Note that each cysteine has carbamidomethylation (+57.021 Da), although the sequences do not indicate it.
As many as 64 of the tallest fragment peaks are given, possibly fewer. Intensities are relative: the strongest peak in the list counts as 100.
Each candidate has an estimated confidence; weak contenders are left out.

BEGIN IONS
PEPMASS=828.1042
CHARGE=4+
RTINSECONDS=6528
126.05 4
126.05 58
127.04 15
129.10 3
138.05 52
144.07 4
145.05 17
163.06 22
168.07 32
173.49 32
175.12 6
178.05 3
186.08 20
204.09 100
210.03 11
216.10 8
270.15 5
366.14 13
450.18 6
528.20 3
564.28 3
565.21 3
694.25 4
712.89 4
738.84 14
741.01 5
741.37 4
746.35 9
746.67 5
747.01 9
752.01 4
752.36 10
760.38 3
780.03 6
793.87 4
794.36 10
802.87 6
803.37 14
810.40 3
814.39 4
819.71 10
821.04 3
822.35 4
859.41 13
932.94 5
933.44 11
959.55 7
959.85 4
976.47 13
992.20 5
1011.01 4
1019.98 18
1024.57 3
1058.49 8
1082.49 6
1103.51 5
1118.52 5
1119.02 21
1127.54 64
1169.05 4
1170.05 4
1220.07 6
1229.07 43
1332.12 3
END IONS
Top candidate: TN(HexNAc2Hex4)SSFIQGFVDHVKEDCDR as its M+1 isotope
Match confidence: good
Matched intensity: 52%
Organism: Mus musculus
Peak annotations: 138.05 = HexNAc fragment; 144.07 = HexNAc fragment; 168.07 = HexNAc-2H2O; 175.12 = y1; 186.08 = HexNAc-H2O; 204.09 = HexNAc; 216.10 = b2; 366.14 = HexHexNAc; 450.18 = y3; 528.20 = Hex2HexNAc; 565.21 = y4; 694.25 = y5; 738.84 = y12^2; 752.01 = Y0^3; 794.36 = y13-NH3^2; 802.87 = y13^2; 803.37 = y13^2 13C; 819.71 = Y1^3; 822.35 = y6; 859.41 = y14^2; 932.94 = y15^2; 933.44 = y15^2 13C; 976.47 = y16^2; 1019.98 = y17^2; 1058.49 = y8; 1229.07 = Y1^2

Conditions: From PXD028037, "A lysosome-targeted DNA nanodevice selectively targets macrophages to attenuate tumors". This sample is of Mus musculus origin. Proteins were subjected to digestion with trypsin. The instrument in this experiment was Orbitrap Fusion Lumos; ions were fragmented by HCD.